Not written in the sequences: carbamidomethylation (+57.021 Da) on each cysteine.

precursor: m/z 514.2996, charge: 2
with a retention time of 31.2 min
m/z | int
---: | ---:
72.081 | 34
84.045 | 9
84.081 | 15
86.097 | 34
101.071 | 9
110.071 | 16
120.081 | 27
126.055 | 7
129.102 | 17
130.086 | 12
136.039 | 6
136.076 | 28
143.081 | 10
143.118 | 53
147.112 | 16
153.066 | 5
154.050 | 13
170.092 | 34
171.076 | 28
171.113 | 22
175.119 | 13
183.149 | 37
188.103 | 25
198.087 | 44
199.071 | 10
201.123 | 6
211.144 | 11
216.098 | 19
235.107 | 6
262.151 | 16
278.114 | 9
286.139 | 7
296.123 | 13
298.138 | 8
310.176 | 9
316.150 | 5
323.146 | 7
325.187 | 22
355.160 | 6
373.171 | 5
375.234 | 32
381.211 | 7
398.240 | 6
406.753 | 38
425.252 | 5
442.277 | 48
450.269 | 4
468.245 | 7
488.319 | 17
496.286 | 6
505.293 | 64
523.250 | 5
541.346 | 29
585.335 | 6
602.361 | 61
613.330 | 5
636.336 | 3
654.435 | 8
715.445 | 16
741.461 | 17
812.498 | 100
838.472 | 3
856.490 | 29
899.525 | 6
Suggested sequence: QSPINILSR 0.99
Mods: none | Protein's organism: Nezara viridula | Measured neutral mass: 1026.585 Da | Residues whose order the peaks leave open: none
Identified fragments: {"imm. Q-NH3": 84.05, "imm. L/I": 86.10, "a1": 101.07, "y1": 175.12, "int PI-CO": 183.15, "a2": 188.10, "b2-H2O": 198.09, "b2-NH3": 199.07, "int LS": 201.12, "int PI": 211.14, "b2": 216.10, "y2": 262.15, "b3-NH3": 296.12, "int PIN": 325.19, "y3": 375.23, "y7-NH3++": 398.24, "y7++": 406.75, "y8++": 450.27, "y4": 488.32, "prec-H2O++": 505.29, "b5-NH3": 523.25, "y5-NH3": 585.34, "y5": 602.36, "b6-NH3": 636.34, "y6": 715.45, "y7": 812.50, "y8": 899.53}

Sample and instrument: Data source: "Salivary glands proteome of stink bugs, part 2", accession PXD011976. The sample material stems from Nezara viridula. Sample conditions: material: salivary glands; sex and stage: mature female; extract: soluble protein extract, trypsin digest. Proteolytic enzyme: trypsin. For these measurements the instrument was Q Exactive Plus.